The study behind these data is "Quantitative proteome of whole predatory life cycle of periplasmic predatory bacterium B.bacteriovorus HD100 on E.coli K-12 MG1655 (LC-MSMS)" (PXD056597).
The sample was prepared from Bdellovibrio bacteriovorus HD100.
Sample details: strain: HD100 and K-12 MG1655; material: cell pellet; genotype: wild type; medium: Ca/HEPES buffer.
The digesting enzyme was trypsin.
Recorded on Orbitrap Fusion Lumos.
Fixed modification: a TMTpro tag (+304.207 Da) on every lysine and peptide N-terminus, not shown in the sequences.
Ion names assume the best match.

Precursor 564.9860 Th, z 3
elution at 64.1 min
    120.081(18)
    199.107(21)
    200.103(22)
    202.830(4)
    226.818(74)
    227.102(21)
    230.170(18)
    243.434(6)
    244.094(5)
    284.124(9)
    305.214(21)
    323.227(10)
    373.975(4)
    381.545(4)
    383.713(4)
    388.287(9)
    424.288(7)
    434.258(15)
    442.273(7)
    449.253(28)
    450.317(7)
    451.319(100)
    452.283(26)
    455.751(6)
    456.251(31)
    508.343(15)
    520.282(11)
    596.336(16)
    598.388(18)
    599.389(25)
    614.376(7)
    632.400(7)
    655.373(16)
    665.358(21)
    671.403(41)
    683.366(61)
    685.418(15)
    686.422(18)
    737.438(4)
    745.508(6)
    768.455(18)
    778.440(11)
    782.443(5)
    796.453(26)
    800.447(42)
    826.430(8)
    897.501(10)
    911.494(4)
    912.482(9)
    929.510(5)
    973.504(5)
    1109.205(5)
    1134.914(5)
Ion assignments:
mz,ion
451.319,y1
683.366,b4
800.447,y4
671.403,y3
449.253,y5++
796.453,b5
452.283,b1
199.107,int(PE-CO)
305.214,cleaved tag
227.102,int(PE)
665.358,b4-H2O
768.455,a5
120.081,imm F
655.373,a4
596.336,b3
778.440,b5-H2O
897.501,y5
284.124,int(PEG)
614.376,y2
424.288,a1
782.443,y4-H2O
Top candidate: FSGSIPEGYK
Est. probability: 0.99
Mods: only the fixed ones; Elemental formula: C66[13C]14H123N13[15N]4O22; Error: -1.1 ppm; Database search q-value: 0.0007; Taxon: Bdellovibrio bacteriovorus; Measured neutral mass: 1691.936 Da; Order not shown by the fragments: S2-G3